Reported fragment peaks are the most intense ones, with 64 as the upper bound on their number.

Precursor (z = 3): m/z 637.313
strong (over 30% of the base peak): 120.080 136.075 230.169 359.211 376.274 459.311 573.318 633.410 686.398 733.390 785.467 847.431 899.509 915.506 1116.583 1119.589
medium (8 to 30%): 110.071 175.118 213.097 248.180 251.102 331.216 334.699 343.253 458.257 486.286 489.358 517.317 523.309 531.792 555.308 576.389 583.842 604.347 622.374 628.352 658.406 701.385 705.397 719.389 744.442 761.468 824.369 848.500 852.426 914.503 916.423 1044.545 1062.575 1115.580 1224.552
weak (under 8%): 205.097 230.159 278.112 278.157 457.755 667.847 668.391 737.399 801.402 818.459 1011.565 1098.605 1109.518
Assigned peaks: 120.08 -> imm F; 136.08 -> imm Y; 230.17 -> whole tag; 343.25 -> b1; 376.27 -> y1; 459.31 -> y2-CH4SO; 517.32 -> b3; 523.31 -> y2; 604.35 -> b4; 622.37 -> y3-CH4SO; 705.40 -> a5; 733.39 -> b5; 737.40 -> y4-CH4SO; 801.40 -> y4; 847.43 -> b6; 852.43 -> y5-CH4SO; 916.42 -> y5; 1109.52 -> b8; 1224.55 -> b9
Putative IDs:
1) (+229.16)-LSSSENFDDYM(+15.99)K(+229.16), 99%
Elemental formula: C77[13C]8H130N16[15N]2O29S | Calculated mass: 1908.9181 Da | Backbone bonds with an ion: 10 of 11 | From protein: Cytosolic fatty-acid binding proteins domain-containing protein (FABP4, A0ABI7W7X0) | Position in protein: 11-22 | Organism: Felis catus | Precursor neutral mass: 1908.917 Da | Order not fixed by the main ion series: none

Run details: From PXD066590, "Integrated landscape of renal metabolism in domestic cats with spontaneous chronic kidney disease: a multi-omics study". The origin of the sample is Felis catus. Conditions of this sample: material: kidney medulla. Digestion of the proteins employed trypsin. Instrument used: Orbitrap Fusion Lumos.